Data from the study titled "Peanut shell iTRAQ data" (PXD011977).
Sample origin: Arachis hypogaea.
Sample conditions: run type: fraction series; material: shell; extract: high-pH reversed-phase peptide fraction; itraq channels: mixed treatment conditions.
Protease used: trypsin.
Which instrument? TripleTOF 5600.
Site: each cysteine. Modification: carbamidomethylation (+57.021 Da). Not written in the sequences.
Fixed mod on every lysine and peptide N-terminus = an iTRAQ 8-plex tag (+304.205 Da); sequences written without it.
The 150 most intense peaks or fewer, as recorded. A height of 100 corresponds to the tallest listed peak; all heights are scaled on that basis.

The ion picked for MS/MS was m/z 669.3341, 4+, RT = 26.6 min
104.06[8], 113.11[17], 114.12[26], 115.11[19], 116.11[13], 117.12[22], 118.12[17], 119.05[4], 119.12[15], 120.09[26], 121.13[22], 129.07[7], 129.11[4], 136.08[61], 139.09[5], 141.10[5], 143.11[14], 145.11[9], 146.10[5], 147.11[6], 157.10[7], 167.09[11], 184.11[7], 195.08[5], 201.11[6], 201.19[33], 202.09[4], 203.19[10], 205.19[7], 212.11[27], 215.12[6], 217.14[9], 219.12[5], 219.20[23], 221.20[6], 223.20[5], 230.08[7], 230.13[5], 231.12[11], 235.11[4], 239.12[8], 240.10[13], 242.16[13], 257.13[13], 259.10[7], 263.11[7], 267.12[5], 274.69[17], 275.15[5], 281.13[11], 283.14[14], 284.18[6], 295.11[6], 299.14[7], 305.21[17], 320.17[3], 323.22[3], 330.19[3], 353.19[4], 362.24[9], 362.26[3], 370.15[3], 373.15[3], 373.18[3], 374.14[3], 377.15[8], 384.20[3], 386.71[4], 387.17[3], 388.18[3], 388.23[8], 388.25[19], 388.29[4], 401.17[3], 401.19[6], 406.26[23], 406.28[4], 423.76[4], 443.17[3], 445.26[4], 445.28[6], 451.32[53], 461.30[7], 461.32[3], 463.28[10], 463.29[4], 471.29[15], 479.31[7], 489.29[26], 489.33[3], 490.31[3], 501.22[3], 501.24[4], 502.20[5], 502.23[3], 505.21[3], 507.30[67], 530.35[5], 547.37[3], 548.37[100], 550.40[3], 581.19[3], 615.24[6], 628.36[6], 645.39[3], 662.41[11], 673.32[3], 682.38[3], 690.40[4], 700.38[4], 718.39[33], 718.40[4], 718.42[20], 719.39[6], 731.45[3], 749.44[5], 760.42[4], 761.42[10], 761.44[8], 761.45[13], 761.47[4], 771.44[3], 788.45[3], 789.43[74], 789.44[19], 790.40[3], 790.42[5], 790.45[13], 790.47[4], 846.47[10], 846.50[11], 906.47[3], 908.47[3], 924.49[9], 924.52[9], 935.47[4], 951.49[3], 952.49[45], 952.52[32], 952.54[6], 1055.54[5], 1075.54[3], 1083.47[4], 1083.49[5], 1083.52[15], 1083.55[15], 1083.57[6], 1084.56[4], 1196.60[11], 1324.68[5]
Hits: {"TTPNAYMLQQFDNPSNPK": "99%"}
Elemental formula: C104[13C]14H184N30[15N]2O36S
Calculated mass: 2673.3682 Da
Precursor error: -22.8 ppm
Matched intensity: 38%
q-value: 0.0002
Observed mass: 2673.307 Da
Identified fragments: 113.11 (reporter); 114.12 (reporter); 115.11 (reporter); 116.11 (reporter); 117.12 (reporter); 118.12 (reporter); 119.12 (reporter); 274.69 (y2(2+)); 305.21 (intact tag); 377.15 (FDN internal); 406.26 (b1); 423.76 (y5(2+)); 451.32 (y1); 479.31 (a2); 489.29 (b2-H2O); 501.24 (MLQQ internal); 507.30 (b2); 530.35 (y2-H2O); 548.37 (y2); 645.39 (y3-NH3); 662.41 (y3); 700.38 (b4-H2O); 718.40 (b4); 731.45 (y4-H2O); 749.44 (y4); 771.44 (b5-H2O); 789.44 (b5); 790.45 (b5 13C); 846.50 (y5); 935.47 (b6-NH3); 952.52 (b6); 1075.54 (y16-H2O(2+)); 1083.55 (b7); 1084.56 (b7 13C); 1196.60 (b8); 1324.68 (b9)